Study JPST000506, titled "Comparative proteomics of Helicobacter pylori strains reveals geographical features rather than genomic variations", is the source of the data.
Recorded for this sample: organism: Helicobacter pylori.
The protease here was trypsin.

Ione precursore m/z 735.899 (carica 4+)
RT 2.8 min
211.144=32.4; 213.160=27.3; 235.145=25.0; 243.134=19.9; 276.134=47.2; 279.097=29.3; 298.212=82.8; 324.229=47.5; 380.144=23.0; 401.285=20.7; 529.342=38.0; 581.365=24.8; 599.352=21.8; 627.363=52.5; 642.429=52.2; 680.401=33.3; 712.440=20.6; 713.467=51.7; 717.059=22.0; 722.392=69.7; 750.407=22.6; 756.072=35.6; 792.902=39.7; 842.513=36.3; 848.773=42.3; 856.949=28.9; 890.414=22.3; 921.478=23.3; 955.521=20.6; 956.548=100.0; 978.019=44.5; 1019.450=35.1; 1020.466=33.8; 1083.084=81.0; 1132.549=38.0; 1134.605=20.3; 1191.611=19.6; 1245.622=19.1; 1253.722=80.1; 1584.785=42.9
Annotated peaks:
y7 890.41
y8 +E 1019.45
y9 +I 1132.55
y10 +I 1245.62
y13 +PLE 1584.79
y13(2+) 792.90
y14(2+) +K 856.95
y15(2+) +E 921.48
y16(2+) +L 978.02
y18(2+) +PL 1083.08
y18(3+) 722.39
y19(3+) +T 756.07
y21(3+) +YD 848.77
b3 +LAL 298.21
internal-PLL 324.23
internal-YDT 380.14
internal-PLLEK 581.37
Match: LALVYDTPLLEKPLEIIETYRENHA
ID confidence: 99%
Other candidates: n/a
Modifications: none | Chemical formula: C135H214N32O41 | Calculated monoisotopic mass: 2939.5644 Da | Explained intensity: 46% | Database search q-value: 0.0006 | Precursor neutral mass: 2939.567 Da | Order not shown by the fragments: L1-L3, Y5-D6, P8-L9, P13-E15, T19-A25
Likely co-fragmented peptide: FQPILLNEPSINEALQILR, charge 3, m/z 736.75; its peaks: b2 276.13, y3 401.29, y4 529.34, b5 599.35, y5 642.43, b6 712.44, y6 713.47, y7 842.51, b8 955.52, y8 956.55, y11 1253.72